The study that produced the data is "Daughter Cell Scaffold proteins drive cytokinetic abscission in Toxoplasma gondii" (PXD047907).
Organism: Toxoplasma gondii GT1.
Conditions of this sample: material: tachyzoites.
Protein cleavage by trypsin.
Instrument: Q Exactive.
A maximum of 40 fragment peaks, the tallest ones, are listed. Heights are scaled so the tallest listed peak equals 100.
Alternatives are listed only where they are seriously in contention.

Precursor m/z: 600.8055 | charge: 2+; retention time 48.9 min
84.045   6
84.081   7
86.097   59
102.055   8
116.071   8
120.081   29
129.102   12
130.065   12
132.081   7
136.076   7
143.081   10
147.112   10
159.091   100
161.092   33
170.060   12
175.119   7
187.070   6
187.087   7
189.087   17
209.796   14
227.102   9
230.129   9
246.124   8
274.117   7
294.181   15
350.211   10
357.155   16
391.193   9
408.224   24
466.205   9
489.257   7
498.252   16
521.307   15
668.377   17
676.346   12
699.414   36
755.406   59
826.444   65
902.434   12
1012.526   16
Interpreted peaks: y1+ +K (147.11); y2+ +F (294.18); y3+ +N (408.22); y4+ +L (521.31); y5+ +F (668.38); y6+ +S (755.41); y7+ +A (826.44); y8+ +W (1012.53); b2+ +TS (189.09); y1-H2O+ (129.10); y3-NH3+ (391.19); y8-NH3++ (498.25); b3-H2O+ (357.16); a2+ (161.09); internal-SW-CO (246.12); internal-SW (274.12); imm K-NH3 (84.08); imm L/I (86.10); imm F (120.08); imm W (159.09)
What it could be:
#1 TSWASFLNFK [99%]
Molecular formula: C58H81N13O15 | Monoisotopic mass: 1199.5975 Da | Precursor mass error: -0.9 ppm | Share of listed intensity explained: 72% | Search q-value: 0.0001 | Organism: Toxoplasma gondii | Order taken from the database: T1-S2